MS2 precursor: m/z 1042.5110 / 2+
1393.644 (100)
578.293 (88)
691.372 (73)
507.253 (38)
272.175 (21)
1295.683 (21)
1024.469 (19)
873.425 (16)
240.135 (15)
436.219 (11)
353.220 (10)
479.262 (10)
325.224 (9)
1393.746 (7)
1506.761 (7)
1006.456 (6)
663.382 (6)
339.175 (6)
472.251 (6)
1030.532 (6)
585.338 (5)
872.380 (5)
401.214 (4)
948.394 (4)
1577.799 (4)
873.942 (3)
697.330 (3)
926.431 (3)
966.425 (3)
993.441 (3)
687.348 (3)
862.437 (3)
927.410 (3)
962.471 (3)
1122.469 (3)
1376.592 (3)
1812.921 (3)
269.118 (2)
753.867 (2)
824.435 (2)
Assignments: 272.175 is y2+ +PR, 401.214 is y3+ +E, 472.251 is y4+ +A, 585.338 is y5+ +I, 862.437 is y7+ +NY, 1030.532 is y9+ +PA, 1393.644 is y12+ +PVS[+79.9663], 697.330 is y12++, 1506.761 is y13+ +I, 753.867 is y13++, 1577.799 is y14+ +A, 873.425 is y16++ +PA, 436.219 is b4+, 507.253 is b5+ +A, 578.293 is b6+ +A, 691.372 is b7+ +I, 1295.683 is y12-H3PO4+, 824.435 is y16-H3PO4++, 479.262 is a5+, 663.382 is a7+, 240.135 is internal PAA, 353.220 is internal PAAI
Sequence: [-17.0265]-QQVPAAIPVS[+79.9663]PANYIAEPR
Chance of being right: 0.99
Modified residues: cyclisation to pyroglutamate on the N-terminus and phosphorylation on S10
Formula: C91H143N24O30P
Calculated mass: 2083.0140 Da
Mass error: -3.1 ppm
Share of listed intensity explained: 84%
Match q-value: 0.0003
Residues whose order the peaks leave open: Q1-V3, P8-S10, P11-A12, N13-Y14, P18-R19

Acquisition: Experimental condition: organism: Hordeum vulgare; material: seed embryo; extract: phosphopeptide enrichment (HAMMOC). Proteins were digested with trypsin. The instrument was TripleTOF 5600.